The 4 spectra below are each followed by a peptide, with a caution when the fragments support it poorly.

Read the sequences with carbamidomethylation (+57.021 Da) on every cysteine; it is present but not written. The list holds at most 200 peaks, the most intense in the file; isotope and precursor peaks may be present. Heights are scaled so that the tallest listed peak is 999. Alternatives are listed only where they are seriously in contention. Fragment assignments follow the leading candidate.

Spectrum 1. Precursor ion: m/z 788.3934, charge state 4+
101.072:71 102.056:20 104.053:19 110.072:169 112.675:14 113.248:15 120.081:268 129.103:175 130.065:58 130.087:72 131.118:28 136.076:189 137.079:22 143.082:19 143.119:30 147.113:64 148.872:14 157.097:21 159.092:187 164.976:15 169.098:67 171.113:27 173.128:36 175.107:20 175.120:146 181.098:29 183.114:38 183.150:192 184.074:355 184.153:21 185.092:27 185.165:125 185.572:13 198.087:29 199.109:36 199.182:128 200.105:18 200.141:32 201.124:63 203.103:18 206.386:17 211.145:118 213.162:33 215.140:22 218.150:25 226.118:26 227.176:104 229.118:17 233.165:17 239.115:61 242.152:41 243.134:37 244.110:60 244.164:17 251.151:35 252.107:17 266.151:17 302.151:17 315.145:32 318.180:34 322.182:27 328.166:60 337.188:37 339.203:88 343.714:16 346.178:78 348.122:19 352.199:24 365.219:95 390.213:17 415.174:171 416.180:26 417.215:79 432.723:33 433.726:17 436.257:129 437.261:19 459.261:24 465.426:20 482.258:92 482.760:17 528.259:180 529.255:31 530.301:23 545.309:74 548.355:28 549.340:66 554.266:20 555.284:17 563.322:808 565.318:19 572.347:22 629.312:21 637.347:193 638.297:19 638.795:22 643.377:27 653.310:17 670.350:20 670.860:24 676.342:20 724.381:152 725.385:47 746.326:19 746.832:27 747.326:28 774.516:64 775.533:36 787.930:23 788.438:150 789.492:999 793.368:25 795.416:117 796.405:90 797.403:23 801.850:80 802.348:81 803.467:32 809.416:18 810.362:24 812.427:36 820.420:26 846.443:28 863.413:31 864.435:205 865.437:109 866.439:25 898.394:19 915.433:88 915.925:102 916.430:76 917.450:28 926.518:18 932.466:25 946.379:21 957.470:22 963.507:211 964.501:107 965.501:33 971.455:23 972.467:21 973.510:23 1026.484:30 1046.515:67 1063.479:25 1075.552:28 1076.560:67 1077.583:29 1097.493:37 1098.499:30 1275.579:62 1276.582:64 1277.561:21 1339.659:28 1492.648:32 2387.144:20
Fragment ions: 101.07 is Q immonium; 102.06 is E immonium; 110.07 is H immonium; 120.08 is F immonium; 136.08 is Y immonium; 137.08 is Y immonium iso1; 175.12 is y1; 242.15 is int(AAV); 266.15 is int(PPA); 322.18 is y2; 337.19 is int(PPAA); 339.20 is int(PIQ); 415.17 is b3; 416.18 is b3 iso1; 432.72 is b8^2+; 436.26 is int(PPAAV); 437.26 is int(PPAAV) iso1; 482.26 is b9^2+; 482.76 is b9^2+ iso1; 528.26 is b4; 549.34 is int(PPAAVI); 637.35 is y5; 638.30 is y12^2+; 638.80 is y12^2+ iso1; 724.38 is y6; 725.39 is y6 iso1; 746.33 is y14^2+; 746.83 is y14^2+ iso1; 795.42 is y7; 801.85 is y15-NH3^2+; 802.35 is y15-NH3^2+ iso1; 809.42 is y23^3+; 810.36 is y15^2+; 864.44 is b8; 865.44 is b8 iso1; 866.44 is b8 iso2; 915.43 is y17^2+; 932.47 is y8; 963.51 is b9; 971.46 is y18-NH3^2+; 1046.52 is y9; 1275.58 is y12; 1276.58 is y12 iso1
Rank 1: NYHIPPAAVIIEPIQSEGGDNHASPAFFR as its M+3 isotope
P(correct): 0.65
Close rivals: NYHIPPAAVIIEPIQSEGGDN[Deamidated]HASPAFFR as its M+2 isotope - 0.35
Either deamidation, or the instrument picked a heavier isotope.

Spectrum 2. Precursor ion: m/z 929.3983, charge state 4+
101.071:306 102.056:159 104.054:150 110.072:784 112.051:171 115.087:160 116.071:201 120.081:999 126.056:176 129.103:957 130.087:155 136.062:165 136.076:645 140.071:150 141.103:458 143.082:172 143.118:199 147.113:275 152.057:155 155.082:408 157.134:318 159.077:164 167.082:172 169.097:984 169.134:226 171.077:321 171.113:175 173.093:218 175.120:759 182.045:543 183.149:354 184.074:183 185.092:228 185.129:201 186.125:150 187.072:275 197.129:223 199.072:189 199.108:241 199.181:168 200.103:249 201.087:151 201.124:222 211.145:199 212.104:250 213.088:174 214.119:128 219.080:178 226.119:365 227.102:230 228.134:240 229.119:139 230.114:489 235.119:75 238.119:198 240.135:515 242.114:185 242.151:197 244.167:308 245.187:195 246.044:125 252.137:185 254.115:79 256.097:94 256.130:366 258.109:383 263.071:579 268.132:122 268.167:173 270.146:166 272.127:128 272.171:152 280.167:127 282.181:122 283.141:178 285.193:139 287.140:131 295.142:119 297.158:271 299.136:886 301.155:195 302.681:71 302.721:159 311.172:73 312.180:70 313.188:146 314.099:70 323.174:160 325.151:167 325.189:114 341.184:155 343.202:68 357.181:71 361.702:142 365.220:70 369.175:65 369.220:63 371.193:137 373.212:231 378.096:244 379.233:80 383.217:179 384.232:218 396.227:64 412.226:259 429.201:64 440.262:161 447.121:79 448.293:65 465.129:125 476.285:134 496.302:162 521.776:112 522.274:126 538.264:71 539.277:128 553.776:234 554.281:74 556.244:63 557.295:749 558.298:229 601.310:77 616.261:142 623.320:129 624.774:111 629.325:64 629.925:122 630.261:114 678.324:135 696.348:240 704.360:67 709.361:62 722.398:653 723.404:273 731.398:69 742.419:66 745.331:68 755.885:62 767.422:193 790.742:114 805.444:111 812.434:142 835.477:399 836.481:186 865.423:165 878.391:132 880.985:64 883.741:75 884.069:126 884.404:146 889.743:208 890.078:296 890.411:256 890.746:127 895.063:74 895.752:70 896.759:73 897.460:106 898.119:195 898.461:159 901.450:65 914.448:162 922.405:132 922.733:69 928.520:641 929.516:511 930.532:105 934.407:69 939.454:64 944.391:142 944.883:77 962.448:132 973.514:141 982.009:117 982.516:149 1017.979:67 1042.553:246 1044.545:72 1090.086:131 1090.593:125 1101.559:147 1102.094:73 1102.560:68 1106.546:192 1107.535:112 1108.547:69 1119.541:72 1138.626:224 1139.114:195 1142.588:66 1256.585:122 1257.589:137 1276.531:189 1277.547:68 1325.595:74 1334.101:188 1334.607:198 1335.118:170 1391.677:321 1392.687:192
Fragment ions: 101.07 is Q immonium; 102.06 is E immonium; 104.05 is M immonium; 110.07 is H immonium; 175.12 is y1; 199.07 is b2-CH4SO; 263.07 is b2; 312.18 is y2; 314.10 is b3-CH4SO; 361.70 is y6^2+; 378.10 is b3; 383.22 is y3; 447.12 is b4-H2O; 465.13 is b4; 496.30 is y4; 616.26 is y10-NH3^2+; 624.77 is y10^2+; 696.35 is y13-H3PO4^2+; 722.40 is y6; 723.40 is y6 iso1; 745.33 is y13^2+; 835.48 is y7; 836.48 is y7 iso1; 922.41 is y27^3+; 922.73 is y27^3+ iso1; 962.45 is y19-H3PO4^2+; 1334.10 is y27-H3PO4^2+; 1334.61 is y27-H3PO4^2+ iso1; 1335.12 is y27-H3PO4^2+ iso2; 1391.68 is y13-H3PO4; 1392.69 is y13-H3PO4 iso1
Rank 1: DM[Oxidation]DSATAAGLPGTSSGEQSGGGHHPGSMS[Phospho]DIPEIAHR as its M+1 isotope
P(correct): 0.45
Close rivals: DM[Oxidation]DSATAAGLPGTSSGEQSGGGHHPGS[Phospho]MSDIPEIAHR as its M+1 isotope - 0.30
The fragments leave the site open.

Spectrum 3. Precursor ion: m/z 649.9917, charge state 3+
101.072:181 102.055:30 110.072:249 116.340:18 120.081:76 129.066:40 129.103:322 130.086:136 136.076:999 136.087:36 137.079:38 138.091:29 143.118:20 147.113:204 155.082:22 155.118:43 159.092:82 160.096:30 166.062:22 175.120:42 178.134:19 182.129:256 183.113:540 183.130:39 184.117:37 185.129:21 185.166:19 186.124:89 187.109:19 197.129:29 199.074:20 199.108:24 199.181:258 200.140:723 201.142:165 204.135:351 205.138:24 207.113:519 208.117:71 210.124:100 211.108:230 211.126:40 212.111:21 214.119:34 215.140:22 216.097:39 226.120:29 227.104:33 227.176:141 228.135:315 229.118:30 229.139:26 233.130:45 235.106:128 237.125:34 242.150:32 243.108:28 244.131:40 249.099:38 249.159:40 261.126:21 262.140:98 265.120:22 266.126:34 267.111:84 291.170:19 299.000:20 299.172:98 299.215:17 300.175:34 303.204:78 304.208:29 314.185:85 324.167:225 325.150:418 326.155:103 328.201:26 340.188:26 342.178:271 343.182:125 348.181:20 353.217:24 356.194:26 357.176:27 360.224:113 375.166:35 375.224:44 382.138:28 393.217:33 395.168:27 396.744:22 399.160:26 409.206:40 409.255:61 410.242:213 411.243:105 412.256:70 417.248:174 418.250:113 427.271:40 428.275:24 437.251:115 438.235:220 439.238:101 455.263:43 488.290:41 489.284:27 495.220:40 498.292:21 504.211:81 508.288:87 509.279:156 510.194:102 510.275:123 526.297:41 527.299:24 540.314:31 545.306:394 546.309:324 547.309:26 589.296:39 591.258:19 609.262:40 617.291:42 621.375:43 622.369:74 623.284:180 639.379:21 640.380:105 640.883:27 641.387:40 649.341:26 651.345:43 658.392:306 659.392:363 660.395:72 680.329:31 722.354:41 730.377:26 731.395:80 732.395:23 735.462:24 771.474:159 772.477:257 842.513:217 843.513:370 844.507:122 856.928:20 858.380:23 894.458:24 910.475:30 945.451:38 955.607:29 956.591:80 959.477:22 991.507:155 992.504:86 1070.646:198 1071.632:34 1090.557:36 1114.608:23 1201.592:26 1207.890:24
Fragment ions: 101.07 is Q immonium; 102.06 is E immonium; 110.07 is H immonium; 129.10 is y1-H2O; 130.09 is y1-NH3; 136.08 is Y immonium; 137.08 is Y immonium iso1; 147.11 is y1; 207.11 is a2; 208.12 is a2 iso1; 235.11 is b2; 244.13 is y2-H2O; 262.14 is y2; 357.18 is int(NEL); 375.17 is int(PYN); 375.22 is y3; 382.14 is int(DEH); 395.17 is int(EHQ); 495.22 is int(IDEH); 504.21 is int(PYNE); 510.19 is int(DEHQ); 617.29 is int(PYNEL); 730.38 is int(PYNELL); 731.40 is y6; 732.40 is y6 iso1; 856.93 is y14^2+; 894.46 is y7; 991.51 is y8; 992.50 is y8 iso1
Rank 1: AYIDEHQVPYNELLDK as its M+1 isotope
P(correct): 0.65

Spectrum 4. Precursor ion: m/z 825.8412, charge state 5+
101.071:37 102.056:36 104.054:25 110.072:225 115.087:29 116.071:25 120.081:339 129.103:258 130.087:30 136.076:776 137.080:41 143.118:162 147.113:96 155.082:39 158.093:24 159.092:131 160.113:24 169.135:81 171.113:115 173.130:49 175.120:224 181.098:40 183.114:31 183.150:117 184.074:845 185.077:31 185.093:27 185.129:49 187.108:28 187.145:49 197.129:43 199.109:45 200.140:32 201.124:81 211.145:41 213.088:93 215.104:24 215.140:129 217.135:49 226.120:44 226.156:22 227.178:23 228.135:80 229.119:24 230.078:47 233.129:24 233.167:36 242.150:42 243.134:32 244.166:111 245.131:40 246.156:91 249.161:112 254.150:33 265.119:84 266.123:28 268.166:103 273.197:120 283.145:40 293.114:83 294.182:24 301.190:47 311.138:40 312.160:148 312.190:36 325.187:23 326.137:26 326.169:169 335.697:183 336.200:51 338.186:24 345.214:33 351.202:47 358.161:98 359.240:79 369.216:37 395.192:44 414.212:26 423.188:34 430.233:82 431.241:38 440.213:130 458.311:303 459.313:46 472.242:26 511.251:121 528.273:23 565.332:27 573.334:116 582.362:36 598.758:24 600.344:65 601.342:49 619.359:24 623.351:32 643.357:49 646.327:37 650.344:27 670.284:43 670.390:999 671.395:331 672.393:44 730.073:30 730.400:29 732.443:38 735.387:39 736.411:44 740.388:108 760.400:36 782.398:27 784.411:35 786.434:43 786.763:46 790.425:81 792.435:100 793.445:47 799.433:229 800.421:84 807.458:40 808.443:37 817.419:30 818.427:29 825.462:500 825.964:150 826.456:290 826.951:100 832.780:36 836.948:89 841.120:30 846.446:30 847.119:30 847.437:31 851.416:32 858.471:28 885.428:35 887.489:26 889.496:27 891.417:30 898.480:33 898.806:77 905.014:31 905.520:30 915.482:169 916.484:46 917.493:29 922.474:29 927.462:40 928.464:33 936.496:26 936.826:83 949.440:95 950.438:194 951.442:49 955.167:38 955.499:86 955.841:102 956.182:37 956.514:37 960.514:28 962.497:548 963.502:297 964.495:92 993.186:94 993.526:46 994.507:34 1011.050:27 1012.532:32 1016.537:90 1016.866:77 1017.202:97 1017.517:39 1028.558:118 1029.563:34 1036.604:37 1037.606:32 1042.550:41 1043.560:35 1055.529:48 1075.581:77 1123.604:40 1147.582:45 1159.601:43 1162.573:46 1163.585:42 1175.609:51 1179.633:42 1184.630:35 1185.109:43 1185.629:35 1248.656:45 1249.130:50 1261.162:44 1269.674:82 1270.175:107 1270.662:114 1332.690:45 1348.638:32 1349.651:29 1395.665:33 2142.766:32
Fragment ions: 102.06 is E immonium; 110.07 is H immonium; 136.08 is Y immonium; 137.08 is Y immonium iso1; 143.12 is a2; 158.09 is y1-NH3; 171.11 is b2; 173.13 is int(IS-CO); 175.12 is y1; 181.10 is int(PT-H2O); 183.11 is int(IS-H2O); 183.15 is int(LP-CO); 185.09 is int(PD-CO); 185.13 is int(AL); 187.11 is int(DV-CO); 187.15 is int(TI-CO); 197.13 is int(TI-H2O); 199.11 is int(PT); 200.14 is int(LN-CO); 201.12 is int(IS); 211.15 is int(LP); 213.09 is int(PD); 215.10 is int(DV); 215.14 is int(TI); 227.18 is int(LL); 228.14 is int(LN); 229.12 is int(ID); 230.08 is int(DN); 246.16 is y2; 265.12 is int(TY); 266.12 is int(TY) iso1; 268.17 is b3; 293.11 is int(YE); 294.18 is int(LPT-H2O); 312.19 is int(LPT); 326.17 is int(PID); 335.70 is y6^2+; 336.20 is y6^2+ iso1; 351.20 is b4-H2O; 359.24 is y3; 369.22 is b4; 440.21 is int(PIDN); 458.31 is y4; 459.31 is y4 iso1; 511.25 is int(PIDNA); 573.33 is y5; 619.36 is b6; 670.39 is y6; 671.40 is y6 iso1; 672.39 is y6 iso2; 732.44 is b7; 735.39 is b13^2+; 782.40 is y7-NH3; 784.41 is y14-H2O^2+; 792.44 is b21^3+; 799.43 is y7; 905.01 is b16^2+; 905.52 is b16^2+ iso1; 955.17 is b25^3+; 955.50 is b25^3+ iso1; 955.84 is b25^3+ iso2; 956.18 is b25^3+ iso3; 962.50 is y8; 963.50 is y8 iso1; 993.19 is b26^3+; 993.53 is b26^3+ iso1; 1075.58 is y9; 1179.63 is b21-NH3^2+; 1261.16 is b22-NH3^2+; 1269.67 is b22^2+; 1270.18 is b22^2+ iso1; 1332.69 is b12
Rank 1: GLPTIHISNYVHHLLLNLTHTYPIDNALYEPDVIAR as its M+2 isotope
P(correct): 0.75
Close rivals: GLPTIHISNYVHHLLLNLTHTYPIDN[Deamidated]ALYEPDVIAR as its M+1 isotope - 0.10; GLPTIHISNYVHHLLLN[Deamidated]LTHTYPIDNALYEPDVIAR as its M+1 isotope - 0.10
Either deamidation, or the instrument picked a heavier isotope.

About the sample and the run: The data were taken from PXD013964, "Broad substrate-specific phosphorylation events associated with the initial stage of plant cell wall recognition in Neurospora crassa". The material is from Neurospora crassa. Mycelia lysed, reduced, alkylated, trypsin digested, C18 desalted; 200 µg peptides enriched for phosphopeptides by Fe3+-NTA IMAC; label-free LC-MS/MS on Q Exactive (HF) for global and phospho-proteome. Digestion of the proteins employed trypsin.